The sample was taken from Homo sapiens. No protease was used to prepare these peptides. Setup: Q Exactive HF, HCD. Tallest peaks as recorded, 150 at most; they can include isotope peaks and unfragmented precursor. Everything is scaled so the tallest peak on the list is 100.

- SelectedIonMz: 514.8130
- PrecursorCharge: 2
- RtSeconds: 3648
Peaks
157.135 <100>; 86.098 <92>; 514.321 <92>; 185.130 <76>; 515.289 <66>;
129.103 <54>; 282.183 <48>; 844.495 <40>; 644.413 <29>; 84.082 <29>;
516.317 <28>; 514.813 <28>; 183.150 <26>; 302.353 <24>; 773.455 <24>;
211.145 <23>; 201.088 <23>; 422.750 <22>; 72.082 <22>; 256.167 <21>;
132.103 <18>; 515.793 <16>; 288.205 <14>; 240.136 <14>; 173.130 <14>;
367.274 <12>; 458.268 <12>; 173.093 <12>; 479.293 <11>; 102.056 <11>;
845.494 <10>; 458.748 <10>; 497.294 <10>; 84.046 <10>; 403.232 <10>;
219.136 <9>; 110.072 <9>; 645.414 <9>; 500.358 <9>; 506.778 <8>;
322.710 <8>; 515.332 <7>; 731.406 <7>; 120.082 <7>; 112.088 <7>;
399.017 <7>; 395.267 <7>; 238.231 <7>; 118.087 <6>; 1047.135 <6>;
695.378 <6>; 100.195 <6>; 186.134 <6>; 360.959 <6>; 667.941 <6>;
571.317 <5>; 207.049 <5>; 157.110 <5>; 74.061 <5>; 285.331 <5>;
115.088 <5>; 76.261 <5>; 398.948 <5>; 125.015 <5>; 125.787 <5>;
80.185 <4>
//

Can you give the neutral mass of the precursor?
That works out to 1027.611 Da: (m/z − 1.00728) × 2.

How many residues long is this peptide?
It contains 9 residues.

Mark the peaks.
{"132.103": "y1 +L", "288.205": "y2 +R", "403.232": "y3 +D", "644.413": "y5 +KL", "322.710": "y5++", "773.455": "y6 +E", "844.495": "y7 +A", "422.750": "y7++", "479.293": "y8++ +L", "185.130": "b2 +AL", "256.167": "b3 +A", "157.135": "a2", "514.813": "prec++", "173.093": "int(AE-CO)", "201.088": "int(AE)", "84.046": "imm. E-H2O", "84.082": "imm. K-NH3", "86.098": "imm. L/I", "102.056": "imm. E", "112.088": "imm. R-NH3", "186.134": "b2 isotope", "645.414": "y5 isotope", "845.494": "y7 isotope"}

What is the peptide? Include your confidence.
1. ALAEKLDRL | 99%

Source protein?
Protein KRBA1 (KRBA1, A5PL33), residues 809 to 817.